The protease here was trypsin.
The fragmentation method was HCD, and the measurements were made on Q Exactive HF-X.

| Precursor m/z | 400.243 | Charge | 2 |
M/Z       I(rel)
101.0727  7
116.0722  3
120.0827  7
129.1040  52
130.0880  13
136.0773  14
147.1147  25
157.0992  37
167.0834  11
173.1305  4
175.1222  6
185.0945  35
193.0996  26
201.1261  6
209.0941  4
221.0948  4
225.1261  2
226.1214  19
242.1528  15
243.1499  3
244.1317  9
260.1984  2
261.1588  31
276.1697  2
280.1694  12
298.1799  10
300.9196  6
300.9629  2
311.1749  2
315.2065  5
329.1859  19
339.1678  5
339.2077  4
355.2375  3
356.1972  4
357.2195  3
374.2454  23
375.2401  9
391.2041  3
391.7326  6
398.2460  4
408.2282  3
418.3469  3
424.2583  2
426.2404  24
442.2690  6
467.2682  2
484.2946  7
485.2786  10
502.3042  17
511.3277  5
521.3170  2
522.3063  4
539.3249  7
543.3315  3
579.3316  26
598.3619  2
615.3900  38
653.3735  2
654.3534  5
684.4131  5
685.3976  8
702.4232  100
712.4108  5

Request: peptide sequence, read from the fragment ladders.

Given a precursor m/z of 400.243 and a charge of 2+, the neutral mass equals 798.471 Da.

In the y series, reading runs from the C-terminus and begins at water plus a proton (19.018):
y1 147.1147: +128.0969 = K
y2 261.1588: +114.0441 = N
y3 374.2454: +113.0866 = L/I
y4 502.3042: +128.0588 = Q
y5 615.3900: +113.0858 = L/I
y6 702.4232: +87.0332 = S
Gap between the last y ion and the whole peptide (MH+): 97.06 = P

b fragments, read from the N-terminus, starting with one proton (1.007):
b2 185.0945: +184.0872 = a gap (could be P + S, in either order)
b3 298.1799: +113.0854 = L/I
b4 426.2404: +128.0605 = Q
b5 539.3249: +113.0845 = L/I
b6 653.3735: +114.0486 = N
(MH+ - H2O) less the final b ion: 128.09 = K

Record: peptide PSLQLNK, matched; mass 798.460 Da, calculated. The masses do not tell L from I, so that choice is not read from the ladders.

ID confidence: secure, 99%
Peak annotations: 147.11 y1+ +K, 261.16 y2+ +N, 374.25 y3+ +L, 502.30 y4+ +Q, 615.39 y5+ +L, 702.42 y6+ +S, 185.09 b2+ +PS, 298.18 b3+ +L, 426.24 b4+ +Q, 539.32 b5+ +L, 653.37 b6+ +N, 129.10 y1-H2O+, 130.09 y1-NH3+, 243.15 y2-H2O+, 244.13 y2-NH3+, 357.22 y3-NH3+, 484.29 y4-H2O+, 485.28 y4-NH3+, 598.36 y5-NH3+, 684.41 y6-H2O+, 685.40 y6-NH3+, 167.08 b2-H2O+, 280.17 b3-H2O+, 408.23 b4-H2O+, 521.32 b5-H2O+, 157.10 a2+, 398.25 a4+, 511.33 a5+, 391.73 precursor-NH3++, 173.13 SL-CO internal, 201.13 SL internal, 242.15 LQ internal, 311.17 SLQ-H2O internal, 329.19 SLQ internal, 355.24 LQL internal, 356.20 QLN internal, 442.27 SLQL internal, 101.07 immonium Q